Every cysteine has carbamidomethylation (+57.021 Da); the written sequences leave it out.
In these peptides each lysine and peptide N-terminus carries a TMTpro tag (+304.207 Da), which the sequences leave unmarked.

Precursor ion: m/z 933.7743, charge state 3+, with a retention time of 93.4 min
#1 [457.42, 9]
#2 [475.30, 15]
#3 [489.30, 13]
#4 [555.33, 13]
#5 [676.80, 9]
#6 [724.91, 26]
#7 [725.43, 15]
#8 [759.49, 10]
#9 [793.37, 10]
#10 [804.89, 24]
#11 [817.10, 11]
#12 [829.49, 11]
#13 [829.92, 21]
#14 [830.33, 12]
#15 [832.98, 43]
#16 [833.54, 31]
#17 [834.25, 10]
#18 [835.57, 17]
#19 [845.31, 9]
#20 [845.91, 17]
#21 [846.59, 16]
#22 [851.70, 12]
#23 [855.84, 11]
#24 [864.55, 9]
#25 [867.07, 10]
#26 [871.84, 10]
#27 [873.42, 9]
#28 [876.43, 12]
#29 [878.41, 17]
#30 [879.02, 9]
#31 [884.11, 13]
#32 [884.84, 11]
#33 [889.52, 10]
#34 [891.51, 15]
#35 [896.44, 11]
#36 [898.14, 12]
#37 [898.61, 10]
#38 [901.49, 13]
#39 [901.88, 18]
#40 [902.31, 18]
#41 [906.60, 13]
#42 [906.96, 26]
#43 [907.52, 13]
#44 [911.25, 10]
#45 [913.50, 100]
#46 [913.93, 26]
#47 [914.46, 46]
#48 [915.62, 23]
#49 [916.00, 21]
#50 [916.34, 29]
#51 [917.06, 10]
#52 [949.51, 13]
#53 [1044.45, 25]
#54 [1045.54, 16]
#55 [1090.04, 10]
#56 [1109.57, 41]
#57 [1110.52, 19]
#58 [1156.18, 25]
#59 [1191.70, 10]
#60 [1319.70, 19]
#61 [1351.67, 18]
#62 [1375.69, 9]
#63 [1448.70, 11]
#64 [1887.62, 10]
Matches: {"TNTN[+0.9840]VNCPIECFMPLDVQADR": "uncertain", "TNTNVN[+0.9840]CPIECFMPLDVQADR": "outside chance", "TN[+0.9840]TNVNCPIECFMPLDVQADR": "outside chance"}
The fragments leave the site open.
Taxon: Homo sapiens; Observed mass: 2798.301 Da
Peak labels, assuming the first: 913.50: y8, 1109.57: b7, 724.91: b10^2, 1156.18: b17^2, 1044.45: y9, 804.89: b11^2, 1110.52: b7 M+1, 1319.70: b9, 1351.67: y11, 845.91: y14^2, 878.41: b12^2, 835.57: b5, 1045.54: y9 M+1, 489.30: y4, 949.51: b6, 896.44: y8-NH3, 1448.70: b10, 1090.04: y18^2, 1191.70: y10, 457.42: y8^2, 676.80: y11^2

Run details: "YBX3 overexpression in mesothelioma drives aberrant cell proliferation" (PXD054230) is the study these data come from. Material from Homo sapiens was analysed. Conditions of this sample: material: cultured cells; extract: OOPS interface (RNA-bound proteins); mixed conditions: mesothelioma patient-derived cell lines 7T, 8T, 13T and healthy primary control cells. Protein digestion was performed with trypsin. Fragmentation by CID; spectra measured on Orbitrap Fusion Lumos. Low-resolution MS/MS; allow 0.5 m/z on fragment masses.